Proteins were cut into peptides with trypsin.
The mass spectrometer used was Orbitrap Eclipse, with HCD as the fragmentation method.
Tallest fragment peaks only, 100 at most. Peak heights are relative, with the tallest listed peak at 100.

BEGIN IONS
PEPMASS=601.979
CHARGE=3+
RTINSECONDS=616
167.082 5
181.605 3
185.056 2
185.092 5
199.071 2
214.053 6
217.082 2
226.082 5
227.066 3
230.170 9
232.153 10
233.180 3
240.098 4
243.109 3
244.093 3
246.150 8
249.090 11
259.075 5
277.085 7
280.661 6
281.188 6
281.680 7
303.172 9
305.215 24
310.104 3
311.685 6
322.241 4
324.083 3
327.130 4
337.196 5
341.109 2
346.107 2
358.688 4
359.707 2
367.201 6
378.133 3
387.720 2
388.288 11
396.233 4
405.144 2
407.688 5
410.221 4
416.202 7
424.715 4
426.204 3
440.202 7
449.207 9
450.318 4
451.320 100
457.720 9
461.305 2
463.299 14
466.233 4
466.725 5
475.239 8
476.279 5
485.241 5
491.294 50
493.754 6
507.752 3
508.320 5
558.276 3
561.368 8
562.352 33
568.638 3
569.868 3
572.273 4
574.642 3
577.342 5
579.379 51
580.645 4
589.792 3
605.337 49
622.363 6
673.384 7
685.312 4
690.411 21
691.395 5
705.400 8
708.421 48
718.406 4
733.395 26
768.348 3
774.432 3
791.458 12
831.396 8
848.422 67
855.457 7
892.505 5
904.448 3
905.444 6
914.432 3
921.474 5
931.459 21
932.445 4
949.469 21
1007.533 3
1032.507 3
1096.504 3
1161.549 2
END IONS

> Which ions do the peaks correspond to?
y1 +K[+304.2071] 451.320; y2 +Q 579.379; y3 +E 708.421; y4 +M[+15.9949] 855.457; b1 +[+304.2071]-W 491.294; b2 +N 605.337; b3 +Q 733.395; b4 +D 848.422; b5 +T 949.469; b6 +M[+15.9949] 1096.504; y2-H2O 561.368; y2-NH3 562.352; y2-NH3^2 281.680; y3-H2O 690.411; y3-NH3 691.395; y4-CH4SO 791.458; y5-CH4SO 892.505; y6-CH4SO 1007.533; b4-NH3 831.396; b5-H2O 931.459; b5-NH3 932.445; b6-CH4SO 1032.507; b7-CH4SO 1161.549; a1 463.299; a2 577.342; a3 705.400; a5 921.474; precursor-CH4SO^3 580.645; int(DT-H2O) 199.071; int(DT) 217.082; int(NQ) 243.109; int(QD) 244.093; int(TM[+15.9949]) 249.090; int(M[+15.9949]E-H2O) 259.075; int(M[+15.9949]E) 277.085; int(TM[+15.9949]E) 378.133; int(M[+15.9949]EQ) 405.144; intact tag 305.215

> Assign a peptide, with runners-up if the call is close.
[+304.2071]-WNQDTM[+15.9949]EQK[+304.2071]
P(correct): 99%

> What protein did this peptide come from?
Splicing factor 1 (Sf1, Q64213), residues 22 to 30.

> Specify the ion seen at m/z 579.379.
Assignment for m/z 579.379: y2, i.e. the last 2 residues (QK), charge 1+.

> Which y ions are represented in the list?
y1, y2, y3 and y4.

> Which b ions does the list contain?
b1, b2, b3, b4, b5 and b6.